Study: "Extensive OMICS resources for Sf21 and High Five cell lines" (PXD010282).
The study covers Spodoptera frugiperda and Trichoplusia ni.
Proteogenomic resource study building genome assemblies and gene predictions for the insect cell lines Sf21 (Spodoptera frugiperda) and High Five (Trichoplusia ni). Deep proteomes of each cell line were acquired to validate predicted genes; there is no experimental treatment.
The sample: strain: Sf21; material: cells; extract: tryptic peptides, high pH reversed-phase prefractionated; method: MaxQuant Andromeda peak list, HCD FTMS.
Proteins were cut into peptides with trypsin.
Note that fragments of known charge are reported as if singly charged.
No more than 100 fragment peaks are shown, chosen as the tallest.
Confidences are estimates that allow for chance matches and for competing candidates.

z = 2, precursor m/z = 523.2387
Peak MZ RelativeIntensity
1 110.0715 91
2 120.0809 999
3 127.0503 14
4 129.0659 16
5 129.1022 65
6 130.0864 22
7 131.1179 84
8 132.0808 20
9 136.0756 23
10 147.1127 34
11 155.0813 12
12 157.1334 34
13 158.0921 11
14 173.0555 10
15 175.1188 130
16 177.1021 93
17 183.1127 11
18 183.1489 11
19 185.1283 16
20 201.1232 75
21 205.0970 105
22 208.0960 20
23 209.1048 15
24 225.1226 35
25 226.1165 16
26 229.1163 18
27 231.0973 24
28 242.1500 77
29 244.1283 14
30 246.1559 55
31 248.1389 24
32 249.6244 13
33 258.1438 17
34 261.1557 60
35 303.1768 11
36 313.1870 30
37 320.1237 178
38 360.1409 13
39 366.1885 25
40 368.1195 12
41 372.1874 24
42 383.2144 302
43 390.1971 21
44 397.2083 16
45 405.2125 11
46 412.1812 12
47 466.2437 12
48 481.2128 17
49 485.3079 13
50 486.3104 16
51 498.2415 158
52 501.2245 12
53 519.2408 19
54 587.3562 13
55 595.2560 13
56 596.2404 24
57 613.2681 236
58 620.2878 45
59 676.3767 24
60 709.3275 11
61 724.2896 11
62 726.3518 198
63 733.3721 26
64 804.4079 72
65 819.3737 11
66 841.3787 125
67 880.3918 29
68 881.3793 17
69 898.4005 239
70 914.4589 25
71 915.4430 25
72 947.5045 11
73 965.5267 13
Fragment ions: 175.12 y1, 246.16 y2, 383.21 y3, 498.24 y4, 249.62 y4++, 613.27 y5, 726.35 y6, 841.38 y7, 898.40 y8, 205.10 b2, 320.12 b3, 158.09 y1-NH3, 366.19 y3-NH3, 481.21 y4-NH3, 595.26 y5-H2O, 596.24 y5-NH3, 709.33 y6-NH3, 880.39 y8-H2O, 881.38 y8-NH3, 177.10 a2, 173.06 internal-GD, 201.12 internal-DL-CO, 209.10 internal-HA, 229.12 internal-DL, 368.12 internal-DDH, 110.07 immonium H, 120.08 immonium F
Peptide call: FGDLDDHAR
Chance of being right: 0.99
Could also be: nothing close
Calculated mass: 1044.4625 Da
Precursor mass error: +0.4 ppm
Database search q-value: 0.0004
Order not fixed by the main ion series: none